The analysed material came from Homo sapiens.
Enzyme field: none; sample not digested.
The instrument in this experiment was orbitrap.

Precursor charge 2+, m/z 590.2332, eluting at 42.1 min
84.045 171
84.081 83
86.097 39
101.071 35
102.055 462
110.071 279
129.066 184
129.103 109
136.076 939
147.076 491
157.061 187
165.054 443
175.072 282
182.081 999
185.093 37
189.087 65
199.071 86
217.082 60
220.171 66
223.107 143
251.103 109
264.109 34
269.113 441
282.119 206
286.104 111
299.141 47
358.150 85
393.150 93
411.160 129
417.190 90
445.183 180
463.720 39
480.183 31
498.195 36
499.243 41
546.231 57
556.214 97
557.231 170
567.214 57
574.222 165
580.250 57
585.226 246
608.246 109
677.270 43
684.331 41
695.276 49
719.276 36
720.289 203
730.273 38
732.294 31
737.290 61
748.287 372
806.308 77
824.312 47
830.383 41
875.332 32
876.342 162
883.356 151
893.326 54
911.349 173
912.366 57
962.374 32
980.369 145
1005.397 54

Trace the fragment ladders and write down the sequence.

The precursor appears at m/z 590.2332 with charge 2+; its neutral mass is 1178.452 Da.

Stepping through the y ions from the C-terminus, beginning from water plus a proton (19.018):
y1 182.081: +163.063 = Y
y2 269.113: +87.032 = S
y 732.294: +463.181 = residues left unassigned
y 876.342: +144.048 = a gap that fits G + S (order open)
y 1005.397: +129.055 = E
MH+ minus the last y ion: 174.06 = a gap that fits A + C, or S + S (order open)

The b series goes from the N-terminus, and its starting value is a proton (1.007):
b2 175.072: +174.065 = a gap that fits A + C, or S + S (order open)
b 585.226: +410.154 = residues left unassigned
b 748.287: +163.061 = Y
b 911.349: +163.062 = Y
(MH+ - H2O) less the final b ion: 250.10 = a gap that fits S + Y (order open)

From b 585.226, y 732.294 and the neutral mass: 137.05 = H

These steps get as far as (174.065 Da)E(144.048 Da)HYYSY, leaving the gaps open.

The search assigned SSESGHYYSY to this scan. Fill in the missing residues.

The gap of 174.065 is SS, calculated 174.064.
The gap of 144.048 is SG, calculated 144.053.
The whole peptide comes to 1178.452 Da, against 1178.452 measured.

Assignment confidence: 99%
Ion assignments: 84.045 (imm(E-H2O)), 102.055 (imm(E)), 110.071 (imm(H)), 136.076 (imm(Y)), 147.076 (a2), 157.061 (b2-H2O), 175.072 (b2), 182.081 (y1), 189.087 (SE-CO internal), 199.071 (SE-H2O internal), 217.082 (SE internal), 251.103 (y2-H2O), 264.109 (SGH-H2O internal), 269.113 (y2), 282.119 (SGH internal), 286.104 (b3-H2O), 358.150 (GHY internal), 411.160 (ESGH internal), 445.183 (SGHY internal), 557.231 (a6), 567.214 (b6-H2O), 585.226 (b6), 720.289 (a7), 730.273 (b7-H2O), 732.294 (y5), 748.287 (b7), 876.342 (y7), 883.356 (a8), 893.326 (b8-H2O), 911.349 (b8), 980.369 (b9-H2O), 1005.397 (y8)